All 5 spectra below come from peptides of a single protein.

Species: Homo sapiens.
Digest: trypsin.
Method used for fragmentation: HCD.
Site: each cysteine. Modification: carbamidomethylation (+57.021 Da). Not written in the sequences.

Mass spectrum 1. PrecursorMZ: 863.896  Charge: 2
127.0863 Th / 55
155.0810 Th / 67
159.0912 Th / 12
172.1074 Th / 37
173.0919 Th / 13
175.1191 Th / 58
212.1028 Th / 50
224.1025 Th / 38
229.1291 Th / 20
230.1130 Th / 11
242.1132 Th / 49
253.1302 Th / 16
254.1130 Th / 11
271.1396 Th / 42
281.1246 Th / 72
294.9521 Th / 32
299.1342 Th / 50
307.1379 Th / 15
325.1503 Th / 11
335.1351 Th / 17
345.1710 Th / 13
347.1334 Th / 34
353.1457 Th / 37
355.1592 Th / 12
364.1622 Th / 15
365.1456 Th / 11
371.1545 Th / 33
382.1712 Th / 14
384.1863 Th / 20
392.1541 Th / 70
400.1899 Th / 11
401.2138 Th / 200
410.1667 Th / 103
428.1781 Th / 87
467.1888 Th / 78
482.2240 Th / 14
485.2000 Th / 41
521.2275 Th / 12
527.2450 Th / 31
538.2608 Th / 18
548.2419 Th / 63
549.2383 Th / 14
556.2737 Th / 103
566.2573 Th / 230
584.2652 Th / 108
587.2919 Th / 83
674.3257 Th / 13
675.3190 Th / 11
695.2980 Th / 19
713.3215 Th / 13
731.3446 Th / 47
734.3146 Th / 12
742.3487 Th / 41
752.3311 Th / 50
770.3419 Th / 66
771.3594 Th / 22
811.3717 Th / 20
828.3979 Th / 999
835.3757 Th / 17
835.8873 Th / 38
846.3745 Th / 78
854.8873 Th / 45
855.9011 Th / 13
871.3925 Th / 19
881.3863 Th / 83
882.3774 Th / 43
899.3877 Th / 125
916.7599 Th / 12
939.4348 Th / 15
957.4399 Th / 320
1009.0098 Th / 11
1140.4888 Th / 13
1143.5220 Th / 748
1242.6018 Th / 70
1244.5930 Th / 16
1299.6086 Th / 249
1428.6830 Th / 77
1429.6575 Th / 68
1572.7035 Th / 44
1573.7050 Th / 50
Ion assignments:
| m/z | ion |
|---|---|
| 175.1191 | y1+ |
| 401.2138 | y3+ |
| 587.2919 | y4+ |
| 674.3257 | y5+ |
| 731.3446 | y6+ |
| 828.3979 | y7+ |
| 957.4399 | y8+ |
| 1143.5220 | y9+ |
| 1299.6086 | y11+ |
| 1572.7035 | y14+ |
| 835.3757 | y15++ |
| 155.0810 | b2+ |
| 212.1028 | b3+ |
| 299.1342 | b4+ |
| 428.1781 | b5+ |
| 485.2000 | b6+ |
| 584.2652 | b7+ |
| 770.3419 | b8+ |
| 899.3877 | b9+ |
| 1140.4888 | b12+ |
| 384.1863 | y3-NH3+ |
| 811.3717 | y7-NH3+ |
| 939.4348 | y8-H2O+ |
| 281.1246 | b4-H2O+ |
| 410.1667 | b5-H2O+ |
| 467.1888 | b6-H2O+ |
| 566.2573 | b7-H2O+ |
| 752.3311 | b8-H2O+ |
| 127.0863 | a2+ |
| 271.1396 | a4+ |
| 556.2737 | a7+ |
| 742.3487 | a8+ |
| 871.3925 | a9+ |
| 854.8873 | precursor-H2O++ |
| 224.1025 | int(PGS-H2O) |
| 242.1132 | int(PGS) |
| 371.1545 | int(PGSE) |
| 527.2450 | int(PGSEGV) |
| 159.0912 | imm. W |
| 1573.7050 | y14+ isotope |
First choice: GPGSEGVWEPGSWPER
Certainty: near certain, 99%

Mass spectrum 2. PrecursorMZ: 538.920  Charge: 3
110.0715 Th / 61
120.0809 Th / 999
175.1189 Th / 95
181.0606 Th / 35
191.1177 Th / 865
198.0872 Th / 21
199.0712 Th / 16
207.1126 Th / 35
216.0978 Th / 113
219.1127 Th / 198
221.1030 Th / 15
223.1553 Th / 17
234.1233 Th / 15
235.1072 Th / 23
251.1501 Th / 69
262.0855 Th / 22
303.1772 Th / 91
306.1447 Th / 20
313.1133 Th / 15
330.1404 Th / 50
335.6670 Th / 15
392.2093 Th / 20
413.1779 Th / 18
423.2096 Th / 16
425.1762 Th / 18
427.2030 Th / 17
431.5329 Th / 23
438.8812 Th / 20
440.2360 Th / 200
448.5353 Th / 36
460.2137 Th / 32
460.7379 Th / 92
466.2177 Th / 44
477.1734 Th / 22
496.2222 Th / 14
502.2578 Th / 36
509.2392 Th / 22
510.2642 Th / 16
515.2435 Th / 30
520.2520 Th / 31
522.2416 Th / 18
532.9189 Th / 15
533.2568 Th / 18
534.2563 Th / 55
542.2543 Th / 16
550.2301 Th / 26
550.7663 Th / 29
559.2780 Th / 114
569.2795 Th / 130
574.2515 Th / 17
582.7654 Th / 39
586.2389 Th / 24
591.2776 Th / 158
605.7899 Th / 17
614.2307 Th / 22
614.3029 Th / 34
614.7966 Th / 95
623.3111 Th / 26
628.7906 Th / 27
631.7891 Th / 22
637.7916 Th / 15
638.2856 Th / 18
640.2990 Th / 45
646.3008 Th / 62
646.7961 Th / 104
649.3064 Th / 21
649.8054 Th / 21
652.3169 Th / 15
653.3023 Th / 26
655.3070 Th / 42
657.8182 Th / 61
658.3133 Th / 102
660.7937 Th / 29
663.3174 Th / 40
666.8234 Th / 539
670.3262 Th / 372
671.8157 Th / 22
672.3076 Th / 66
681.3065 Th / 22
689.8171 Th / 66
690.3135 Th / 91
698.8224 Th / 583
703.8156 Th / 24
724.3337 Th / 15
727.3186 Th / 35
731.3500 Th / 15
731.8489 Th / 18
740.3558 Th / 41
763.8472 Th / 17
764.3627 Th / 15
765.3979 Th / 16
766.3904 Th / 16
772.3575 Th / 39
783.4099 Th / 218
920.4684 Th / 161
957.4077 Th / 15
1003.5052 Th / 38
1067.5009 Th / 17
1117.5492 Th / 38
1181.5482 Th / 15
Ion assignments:
| m/z | ion |
|---|---|
| 175.1189 | y1+ |
| 303.1772 | y2+ |
| 440.2360 | y3+ |
| 569.2795 | y4+ |
| 670.3262 | y5+ |
| 335.6670 | y5++ |
| 783.4099 | y6+ |
| 392.2093 | y6++ |
| 920.4684 | y7+ |
| 460.7379 | y7++ |
| 1067.5009 | y8+ |
| 534.2563 | y8++ |
| 1181.5482 | y9+ |
| 591.2776 | y9++ |
| 655.3070 | y10++ |
| 698.8224 | y11++ |
| 466.2177 | y11+++ |
| 772.3575 | y12++ |
| 515.2435 | y12+++ |
| 219.1127 | b2+ |
| 306.1447 | b3+ |
| 423.2096 | y3-NH3+ |
| 652.3169 | y5-H2O+ |
| 653.3023 | y5-NH3+ |
| 765.3979 | y6-H2O+ |
| 766.3904 | y6-NH3+ |
| 1003.5052 | y8-CH4SO+ |
| 502.2578 | y8-CH4SO++ |
| 1117.5492 | y9-CH4SO+ |
| 559.2780 | y9-CH4SO++ |
| 582.7654 | y9-NH3++ |
| 623.3111 | y10-CH4SO++ |
| 646.3008 | y10-H2O++ |
| 646.7961 | y10-NH3++ |
| 666.8234 | y11-CH4SO++ |
| 689.8171 | y11-H2O++ |
| 690.3135 | y11-NH3++ |
| 740.3558 | y12-CH4SO++ |
| 763.8472 | y12-NH3++ |
| 191.1177 | a2+ |
| 532.9189 | precursor-H2O+++ |
| 198.0872 | int(SQ-H2O) |
| 207.1126 | int(FS-CO) |
| 216.0978 | int(SQ) |
| 223.1553 | int(HL-CO) |
| 235.1072 | int(FS) |
| 251.1501 | int(HL) |
| 262.0855 | int(NM[Oxidation]) |
| 330.1404 | int(SQN) |
| 477.1734 | int(SQNM[Oxidation]) |
| 110.0715 | imm. H |
| 120.0809 | imm. F |
| 533.2568 | precursor-H2O+++ isotope |
First choice: AFSQNM[Oxidation]HLTEHQR
Certainty: near certain, 99%

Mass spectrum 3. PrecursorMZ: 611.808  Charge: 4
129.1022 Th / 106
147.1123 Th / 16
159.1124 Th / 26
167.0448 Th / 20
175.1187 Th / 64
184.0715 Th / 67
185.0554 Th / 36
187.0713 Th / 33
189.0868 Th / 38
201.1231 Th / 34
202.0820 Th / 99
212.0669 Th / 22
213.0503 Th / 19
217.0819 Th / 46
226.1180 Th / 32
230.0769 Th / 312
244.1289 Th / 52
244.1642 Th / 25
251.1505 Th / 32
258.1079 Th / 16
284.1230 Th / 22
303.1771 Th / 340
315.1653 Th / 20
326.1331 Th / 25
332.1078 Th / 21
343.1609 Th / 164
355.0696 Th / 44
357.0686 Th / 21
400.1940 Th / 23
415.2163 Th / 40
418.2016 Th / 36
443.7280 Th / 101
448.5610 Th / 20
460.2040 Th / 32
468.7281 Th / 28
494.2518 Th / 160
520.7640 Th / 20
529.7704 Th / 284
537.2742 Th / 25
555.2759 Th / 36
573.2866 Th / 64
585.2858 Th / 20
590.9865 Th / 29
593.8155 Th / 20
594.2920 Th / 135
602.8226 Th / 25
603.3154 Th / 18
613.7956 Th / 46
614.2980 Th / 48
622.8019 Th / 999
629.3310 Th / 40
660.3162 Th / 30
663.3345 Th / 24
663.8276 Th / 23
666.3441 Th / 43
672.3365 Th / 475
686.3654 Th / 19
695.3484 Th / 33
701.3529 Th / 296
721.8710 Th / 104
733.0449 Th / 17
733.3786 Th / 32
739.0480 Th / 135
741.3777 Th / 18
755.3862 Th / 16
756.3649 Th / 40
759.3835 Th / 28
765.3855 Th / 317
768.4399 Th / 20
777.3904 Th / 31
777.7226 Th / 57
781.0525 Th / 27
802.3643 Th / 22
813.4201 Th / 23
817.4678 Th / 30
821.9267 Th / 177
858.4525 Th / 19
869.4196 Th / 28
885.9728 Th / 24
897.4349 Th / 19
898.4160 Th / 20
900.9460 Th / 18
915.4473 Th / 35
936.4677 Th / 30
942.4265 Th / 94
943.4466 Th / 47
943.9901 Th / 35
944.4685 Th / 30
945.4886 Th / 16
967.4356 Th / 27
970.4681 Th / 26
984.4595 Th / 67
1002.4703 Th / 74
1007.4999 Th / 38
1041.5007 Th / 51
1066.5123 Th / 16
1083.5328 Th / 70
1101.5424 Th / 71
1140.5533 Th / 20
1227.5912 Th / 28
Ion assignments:
| m/z | ion |
|---|---|
| 175.1187 | y1+ |
| 303.1771 | y3+ |
| 418.2016 | y4+ |
| 415.2163 | y8++ |
| 443.7280 | y9++ |
| 494.2518 | y10++ |
| 529.7704 | y11++ |
| 594.2920 | y12++ |
| 622.8019 | y13++ |
| 672.3365 | y14++ |
| 448.5610 | y14+++ |
| 721.8710 | y15++ |
| 765.3855 | y16++ |
| 821.9267 | y17++ |
| 885.9728 | y18++ |
| 590.9865 | y18+++ |
| 701.3529 | y21+++ |
| 739.0480 | y22+++ |
| 777.3904 | y23+++ |
| 230.0769 | b2+ |
| 343.1609 | b3+ |
| 802.3643 | b7+ |
| 915.4473 | b8+ |
| 1002.4703 | b9+ |
| 1101.5424 | b10+ |
| 400.1940 | y4-H2O+ |
| 755.3862 | y7-NH3+ |
| 869.4196 | y9-NH3+ |
| 970.4681 | y10-NH3+ |
| 1041.5007 | y11-NH3+ |
| 520.7640 | y11-H2O++ |
| 585.2858 | y12-H2O++ |
| 613.7956 | y13-H2O++ |
| 663.3345 | y14-H2O++ |
| 663.8276 | y14-NH3++ |
| 813.4201 | y17-NH3++ |
| 212.0669 | b2-H2O+ |
| 213.0503 | b2-NH3+ |
| 326.1331 | b3-NH3+ |
| 897.4349 | b8-H2O+ |
| 898.4160 | b8-NH3+ |
| 984.4595 | b9-H2O+ |
| 1083.5328 | b10-H2O+ |
| 202.0820 | a2+ |
| 315.1653 | a3+ |
| 187.0713 | int(GE) |
| 189.0868 | int(SE-CO) |
| 201.1231 | int(IS) |
| 217.0819 | int(SE) |
| 244.1289 | int(DK) |
| 258.1079 | int(GEA) |
| 332.1078 | int(SED) |
| 460.2040 | int(SEDK) |
| 614.2980 | y13-H2O++ isotope |
| 777.7226 | y23+++ isotope |
First choice: NDISEDKLSVVGEATGGPTRN[Deamidated]GAR
Certainty: near certain, 99%

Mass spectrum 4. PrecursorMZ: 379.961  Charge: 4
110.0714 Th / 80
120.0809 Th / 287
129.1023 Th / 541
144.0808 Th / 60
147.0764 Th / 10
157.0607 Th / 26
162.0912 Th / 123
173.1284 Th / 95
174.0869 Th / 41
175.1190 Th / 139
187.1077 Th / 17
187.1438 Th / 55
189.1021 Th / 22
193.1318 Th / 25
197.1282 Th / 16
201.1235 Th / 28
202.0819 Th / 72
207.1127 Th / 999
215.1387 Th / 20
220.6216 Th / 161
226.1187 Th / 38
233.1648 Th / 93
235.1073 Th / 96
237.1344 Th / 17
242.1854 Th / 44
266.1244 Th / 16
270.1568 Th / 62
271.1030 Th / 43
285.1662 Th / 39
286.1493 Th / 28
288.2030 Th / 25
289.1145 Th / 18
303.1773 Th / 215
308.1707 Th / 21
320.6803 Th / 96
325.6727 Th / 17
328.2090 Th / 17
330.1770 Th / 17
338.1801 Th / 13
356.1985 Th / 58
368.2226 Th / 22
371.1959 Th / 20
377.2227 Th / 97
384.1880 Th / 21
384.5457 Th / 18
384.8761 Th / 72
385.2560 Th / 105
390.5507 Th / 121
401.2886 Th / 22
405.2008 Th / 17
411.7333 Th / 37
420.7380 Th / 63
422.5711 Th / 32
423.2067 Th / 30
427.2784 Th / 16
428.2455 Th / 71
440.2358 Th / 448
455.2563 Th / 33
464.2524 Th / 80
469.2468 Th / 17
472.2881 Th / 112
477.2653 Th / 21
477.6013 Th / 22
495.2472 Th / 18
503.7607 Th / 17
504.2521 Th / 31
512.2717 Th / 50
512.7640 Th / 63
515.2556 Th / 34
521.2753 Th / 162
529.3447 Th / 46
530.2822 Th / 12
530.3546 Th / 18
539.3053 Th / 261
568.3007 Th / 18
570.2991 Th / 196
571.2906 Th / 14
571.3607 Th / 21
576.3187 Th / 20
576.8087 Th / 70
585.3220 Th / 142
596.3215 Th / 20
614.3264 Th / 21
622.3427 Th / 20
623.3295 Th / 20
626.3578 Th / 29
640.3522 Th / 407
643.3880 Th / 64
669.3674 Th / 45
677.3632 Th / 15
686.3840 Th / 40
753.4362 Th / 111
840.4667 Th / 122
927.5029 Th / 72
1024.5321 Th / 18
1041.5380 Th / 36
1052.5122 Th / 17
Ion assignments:
| m/z | ion |
|---|---|
| 175.1190 | y1+ |
| 303.1773 | y2+ |
| 440.2358 | y3+ |
| 220.6216 | y3++ |
| 539.3053 | y4+ |
| 270.1568 | y4++ |
| 640.3522 | y5+ |
| 320.6803 | y5++ |
| 753.4362 | y6+ |
| 377.2227 | y6++ |
| 840.4667 | y7+ |
| 420.7380 | y7++ |
| 927.5029 | y8+ |
| 464.2524 | y8++ |
| 1041.5380 | y9+ |
| 521.2753 | y9++ |
| 585.3220 | y10++ |
| 390.5507 | y10+++ |
| 428.2455 | y11+++ |
| 477.2653 | y12+++ |
| 235.1073 | b2+ |
| 677.3632 | b6+ |
| 285.1662 | y2-H2O+ |
| 286.1493 | y2-NH3+ |
| 423.2067 | y3-NH3+ |
| 622.3427 | y5-H2O+ |
| 623.3295 | y5-NH3+ |
| 411.7333 | y7-H2O++ |
| 512.2717 | y9-H2O++ |
| 512.7640 | y9-NH3++ |
| 576.3187 | y10-H2O++ |
| 576.8087 | y10-NH3++ |
| 330.1770 | b3-H2O+ |
| 207.1127 | a2+ |
| 173.1284 | int(SL-CO) |
| 174.0869 | int(NS-CO) |
| 187.1438 | int(LT-CO) |
| 197.1282 | int(LT-H2O) |
| 201.1235 | int(SL) |
| 202.0819 | int(NS) |
| 215.1387 | int(LT) |
| 237.1344 | int(VH) |
| 242.1854 | int(IK) |
| 266.1244 | int(HQ) |
| 271.1030 | int(NSS-H2O) |
| 289.1145 | int(NSS) |
| 338.1801 | int(TVH) |
| 110.0714 | imm. H |
| 120.0809 | imm. F |
| 477.6013 | y12+++ isotope |
First choice: SFIKNSSLTVHQR
Certainty: near certain, 99%

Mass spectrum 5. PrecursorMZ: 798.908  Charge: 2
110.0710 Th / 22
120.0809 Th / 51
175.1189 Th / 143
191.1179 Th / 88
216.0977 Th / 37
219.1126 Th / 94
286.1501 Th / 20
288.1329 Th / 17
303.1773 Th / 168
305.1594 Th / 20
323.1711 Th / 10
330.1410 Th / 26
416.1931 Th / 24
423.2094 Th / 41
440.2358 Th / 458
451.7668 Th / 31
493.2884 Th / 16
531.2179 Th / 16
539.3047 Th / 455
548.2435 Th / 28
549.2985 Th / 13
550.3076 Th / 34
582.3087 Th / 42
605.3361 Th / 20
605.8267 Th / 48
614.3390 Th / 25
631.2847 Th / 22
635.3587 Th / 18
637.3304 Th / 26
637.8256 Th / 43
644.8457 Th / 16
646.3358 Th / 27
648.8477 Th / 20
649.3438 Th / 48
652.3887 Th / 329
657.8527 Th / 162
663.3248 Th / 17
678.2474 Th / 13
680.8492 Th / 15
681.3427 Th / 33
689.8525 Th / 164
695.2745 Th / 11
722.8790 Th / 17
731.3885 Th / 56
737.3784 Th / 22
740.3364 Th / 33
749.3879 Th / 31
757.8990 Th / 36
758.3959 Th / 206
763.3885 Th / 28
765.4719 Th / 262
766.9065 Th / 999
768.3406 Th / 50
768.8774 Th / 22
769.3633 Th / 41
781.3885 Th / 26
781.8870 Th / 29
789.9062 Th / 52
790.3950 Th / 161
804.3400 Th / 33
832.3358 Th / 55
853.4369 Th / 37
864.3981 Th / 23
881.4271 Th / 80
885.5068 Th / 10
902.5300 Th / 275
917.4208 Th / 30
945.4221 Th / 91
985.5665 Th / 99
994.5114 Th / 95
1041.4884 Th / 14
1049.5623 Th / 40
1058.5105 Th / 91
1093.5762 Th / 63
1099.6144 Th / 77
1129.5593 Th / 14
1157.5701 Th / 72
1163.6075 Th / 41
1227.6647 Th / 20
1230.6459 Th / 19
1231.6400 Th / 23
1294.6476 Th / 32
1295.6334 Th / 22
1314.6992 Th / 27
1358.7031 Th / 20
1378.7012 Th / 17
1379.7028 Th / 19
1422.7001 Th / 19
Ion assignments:
| m/z | ion |
|---|---|
| 175.1189 | y1+ |
| 303.1773 | y2+ |
| 440.2358 | y3+ |
| 539.3047 | y4+ |
| 652.3887 | y5+ |
| 765.4719 | y6+ |
| 902.5300 | y7+ |
| 451.7668 | y7++ |
| 1049.5623 | y8+ |
| 1163.6075 | y9+ |
| 582.3087 | y9++ |
| 646.3358 | y10++ |
| 1378.7012 | y11+ |
| 689.8525 | y11++ |
| 763.3885 | y12++ |
| 219.1126 | b2+ |
| 548.2435 | b5+ |
| 695.2745 | b6+ |
| 832.3358 | b7+ |
| 945.4221 | b8+ |
| 1058.5105 | b9+ |
| 1157.5701 | b10+ |
| 1294.6476 | b11+ |
| 1422.7001 | b12+ |
| 286.1501 | y2-NH3+ |
| 423.2094 | y3-NH3+ |
| 635.3587 | y5-NH3+ |
| 885.5068 | y7-NH3+ |
| 985.5665 | y8-CH4SO+ |
| 1099.6144 | y9-CH4SO+ |
| 550.3076 | y9-CH4SO++ |
| 1227.6647 | y10-CH4SO+ |
| 614.3390 | y10-CH4SO++ |
| 637.8256 | y10-NH3++ |
| 1314.6992 | y11-CH4SO+ |
| 657.8527 | y11-CH4SO++ |
| 680.8492 | y11-H2O++ |
| 681.3427 | y11-NH3++ |
| 731.3885 | y12-CH4SO++ |
| 288.1329 | b3-H2O+ |
| 416.1931 | b4-H2O+ |
| 531.2179 | b5-NH3+ |
| 631.2847 | b6-CH4SO+ |
| 678.2474 | b6-NH3+ |
| 768.3406 | b7-CH4SO+ |
| 881.4271 | b8-CH4SO+ |
| 994.5114 | b9-CH4SO+ |
| 1041.4884 | b9-NH3+ |
| 1093.5762 | b10-CH4SO+ |
| 1358.7031 | b12-CH4SO+ |
| 191.1179 | a2+ |
| 804.3400 | a7+ |
| 766.9065 | precursor-CH4SO++ |
| 789.9062 | precursor-H2O++ |
| 790.3950 | precursor-NH3++ |
| 216.0977 | int(SQ) |
| 330.1410 | int(SQN) |
| 110.0710 | imm. H |
| 120.0809 | imm. F |
| 1379.7028 | y11+ isotope |
First choice: AFSQNM[Oxidation]HLIVHQR
Certainty: near certain, 99%

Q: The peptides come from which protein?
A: Endothelial zinc finger protein induced by tumor necrosis factor alpha (ZNF71, Q9NQZ8).

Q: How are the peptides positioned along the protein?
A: NDISEDKLSVVGEATGGPTRNGAR (8-31), GPGSEGVWEPGSWPER (32-47), AFSQNMHLIVHQR (250-262), AFSQNMHLTEHQR (278-290), SFIKNSSLTVHQR (446-458).

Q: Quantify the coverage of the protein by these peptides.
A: Covered: 79 of 489 residues = 16%.